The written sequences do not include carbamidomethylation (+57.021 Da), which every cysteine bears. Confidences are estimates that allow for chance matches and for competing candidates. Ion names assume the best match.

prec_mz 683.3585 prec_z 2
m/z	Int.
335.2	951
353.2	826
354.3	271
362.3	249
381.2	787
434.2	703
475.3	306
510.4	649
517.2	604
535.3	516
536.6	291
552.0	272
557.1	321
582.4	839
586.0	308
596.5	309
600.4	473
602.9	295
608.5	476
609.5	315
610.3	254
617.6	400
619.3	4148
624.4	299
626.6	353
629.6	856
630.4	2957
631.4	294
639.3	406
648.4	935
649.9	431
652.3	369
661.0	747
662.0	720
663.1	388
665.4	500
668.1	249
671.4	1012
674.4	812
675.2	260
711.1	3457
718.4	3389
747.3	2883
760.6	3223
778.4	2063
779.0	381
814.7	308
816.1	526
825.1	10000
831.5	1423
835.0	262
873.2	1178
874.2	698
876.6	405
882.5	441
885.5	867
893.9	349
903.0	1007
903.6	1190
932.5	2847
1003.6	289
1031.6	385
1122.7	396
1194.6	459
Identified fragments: 619.3 -> y5; 718.4 -> y6; 831.5 -> y7; 932.5 -> y8; 1031.6 -> y9; 1194.6 -> y10; 335.2 -> b2; 434.2 -> b3; 535.3 -> b4; 648.4 -> b5; 747.3 -> b6; 1122.7 -> b9; 517.2 -> b4-H2O; 630.4 -> b5-H2O; 674.4 -> prec-H2O(2+)
Top hit: (carb)-QYVTIVPDYPK - good, 90%
Mass error: +3.5 ppm
Backbone bonds with an ion: 7 of 10
Protein: Adenine phosphoribosyltransferase (apt, O34443)
Residues: 5-15
Taxon: Bacillus subtilis

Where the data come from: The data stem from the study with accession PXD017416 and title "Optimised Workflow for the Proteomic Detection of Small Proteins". The sample originates from Bacillus subtilis subsp. subtilis str. 168. The peptides come from proteins digested with trypsin. For these spectra the fragmentation method was CID. Fragments were measured at unit resolution, so match them within 0.5 m/z.